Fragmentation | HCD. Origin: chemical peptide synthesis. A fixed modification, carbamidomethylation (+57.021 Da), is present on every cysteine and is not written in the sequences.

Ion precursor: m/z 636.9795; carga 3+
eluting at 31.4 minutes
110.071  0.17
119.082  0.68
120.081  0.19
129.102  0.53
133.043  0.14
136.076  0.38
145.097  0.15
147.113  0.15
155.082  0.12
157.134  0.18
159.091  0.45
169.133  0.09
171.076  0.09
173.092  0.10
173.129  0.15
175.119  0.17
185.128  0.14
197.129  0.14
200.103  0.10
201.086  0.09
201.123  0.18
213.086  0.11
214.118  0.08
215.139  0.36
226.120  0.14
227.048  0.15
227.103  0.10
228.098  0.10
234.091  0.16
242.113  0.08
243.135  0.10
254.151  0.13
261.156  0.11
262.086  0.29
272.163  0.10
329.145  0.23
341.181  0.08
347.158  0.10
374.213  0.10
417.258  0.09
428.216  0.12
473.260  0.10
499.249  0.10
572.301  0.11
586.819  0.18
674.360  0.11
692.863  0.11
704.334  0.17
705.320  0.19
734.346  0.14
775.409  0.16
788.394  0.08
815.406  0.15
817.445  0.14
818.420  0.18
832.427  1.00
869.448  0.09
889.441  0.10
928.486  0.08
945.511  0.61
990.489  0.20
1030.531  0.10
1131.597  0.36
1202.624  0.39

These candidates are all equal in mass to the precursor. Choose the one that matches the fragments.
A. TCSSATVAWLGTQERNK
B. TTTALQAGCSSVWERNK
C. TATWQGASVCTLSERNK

A fits best.

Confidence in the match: near certain
What each peak is: 147.113 y1 | 261.156 y2 | 417.258 y3 | 674.360 y5 | 775.409 y6 | 832.427 y7 | 945.511 y8 | 473.260 y8^2 | 1131.597 y9 | 1202.624 y10 | 262.086 b2 | 129.102 y1-H2O | 815.406 y7-NH3 | 928.486 y8-NH3 | 234.091 a2 | 254.151 internal-ATV-H2O | 272.163 internal-ATV | 347.158 internal-SSAT | 133.043 C(cam) immonium | 159.091 W immonium